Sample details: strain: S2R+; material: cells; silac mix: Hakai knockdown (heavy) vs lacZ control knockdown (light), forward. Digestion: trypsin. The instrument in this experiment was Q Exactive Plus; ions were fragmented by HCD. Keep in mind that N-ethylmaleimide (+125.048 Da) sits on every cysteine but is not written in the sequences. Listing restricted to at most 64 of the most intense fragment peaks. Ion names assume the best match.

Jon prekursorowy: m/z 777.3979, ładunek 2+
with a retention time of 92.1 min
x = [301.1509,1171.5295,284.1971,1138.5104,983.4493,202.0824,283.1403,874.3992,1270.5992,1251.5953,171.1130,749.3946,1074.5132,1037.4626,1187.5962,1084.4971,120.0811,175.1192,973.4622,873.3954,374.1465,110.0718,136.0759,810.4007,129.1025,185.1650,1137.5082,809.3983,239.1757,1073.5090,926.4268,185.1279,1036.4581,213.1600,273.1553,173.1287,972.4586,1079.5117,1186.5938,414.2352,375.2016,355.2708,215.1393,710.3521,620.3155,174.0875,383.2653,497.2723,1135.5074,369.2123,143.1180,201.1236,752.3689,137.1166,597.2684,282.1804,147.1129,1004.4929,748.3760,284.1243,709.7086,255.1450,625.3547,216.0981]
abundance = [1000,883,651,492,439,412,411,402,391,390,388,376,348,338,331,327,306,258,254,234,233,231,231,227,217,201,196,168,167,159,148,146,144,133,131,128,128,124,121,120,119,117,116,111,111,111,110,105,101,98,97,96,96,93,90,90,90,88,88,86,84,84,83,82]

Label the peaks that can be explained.
y10 (1171.53) | b3 (284.20) | y8 (983.45) | y11 (1270.60) | b2 (171.11) | y9 (1084.50) | y7 (926.43) | y1 (185.13) | a4 (355.27) | y5 (710.35) | b4 (383.27) | y3 (369.21) | a2 (143.12) | y4 (597.27) | y2 (282.18)

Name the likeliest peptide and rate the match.
VAIVSTGSELCSPR[Label:13C(6)15N(4)]
Estimated probability: 99%